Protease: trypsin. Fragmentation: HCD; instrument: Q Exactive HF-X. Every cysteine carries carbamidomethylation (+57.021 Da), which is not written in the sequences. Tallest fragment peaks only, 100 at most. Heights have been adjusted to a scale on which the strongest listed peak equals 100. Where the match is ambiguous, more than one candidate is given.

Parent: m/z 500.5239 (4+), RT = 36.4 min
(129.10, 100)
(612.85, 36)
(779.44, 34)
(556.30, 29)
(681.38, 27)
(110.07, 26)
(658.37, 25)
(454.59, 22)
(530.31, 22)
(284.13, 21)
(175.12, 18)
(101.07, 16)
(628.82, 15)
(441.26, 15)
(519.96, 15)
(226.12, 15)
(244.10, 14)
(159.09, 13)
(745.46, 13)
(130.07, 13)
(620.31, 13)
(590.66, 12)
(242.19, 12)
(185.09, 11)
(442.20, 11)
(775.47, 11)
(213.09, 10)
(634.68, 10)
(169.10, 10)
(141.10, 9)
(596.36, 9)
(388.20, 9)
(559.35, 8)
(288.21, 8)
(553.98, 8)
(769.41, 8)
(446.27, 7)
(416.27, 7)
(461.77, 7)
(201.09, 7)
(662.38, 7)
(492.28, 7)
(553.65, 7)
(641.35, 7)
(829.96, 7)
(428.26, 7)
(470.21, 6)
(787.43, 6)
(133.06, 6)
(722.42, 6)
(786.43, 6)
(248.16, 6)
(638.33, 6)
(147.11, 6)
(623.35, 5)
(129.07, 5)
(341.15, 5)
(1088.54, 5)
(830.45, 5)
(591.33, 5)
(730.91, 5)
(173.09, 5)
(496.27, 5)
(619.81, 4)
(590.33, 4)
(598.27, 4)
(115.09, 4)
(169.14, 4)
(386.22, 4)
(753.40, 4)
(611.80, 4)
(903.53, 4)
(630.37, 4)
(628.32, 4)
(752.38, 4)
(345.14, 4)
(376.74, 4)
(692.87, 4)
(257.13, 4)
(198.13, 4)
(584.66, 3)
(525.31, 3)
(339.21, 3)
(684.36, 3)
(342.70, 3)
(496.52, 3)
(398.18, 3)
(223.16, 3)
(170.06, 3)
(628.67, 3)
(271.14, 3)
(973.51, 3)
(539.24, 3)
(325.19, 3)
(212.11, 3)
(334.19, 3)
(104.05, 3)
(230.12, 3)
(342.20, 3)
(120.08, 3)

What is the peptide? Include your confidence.
* PDQTPVHITEERPLPNR, 0.99

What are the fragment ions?
imm. Q (101.07), imm. H (110.07), y1 (175.12), a2 (185.09), b2 (213.09), internal-LPN (325.19), internal-PVH (334.19), b3 (341.15), internal-DQT (345.14), y6^2+ (376.74), y3 (386.22), b7^2+ (388.20), y7^2+ (441.26), b4 (442.20), y11^3+ (454.59), precursor-17^4+ (496.27), precursor-17^4+ iso1 (496.52), y13^3+ (519.96), y14^3+ (553.65), y14^3+ iso1 (553.98), y9^2+ (556.30), y5 (596.36), y10^2+ (612.85), b6-18 (620.31), y16^3+ (634.68), b6 (638.33), y11^2+ (681.38), y12^2+ (730.91), y13^2+ (779.44), y14^2+ (829.96)

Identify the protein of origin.
DEAD-box ATP-dependent RNA helicase CshA (cshA, A0A2X0QDV6, Brochothrix thermosphacta), residues 426 to 442.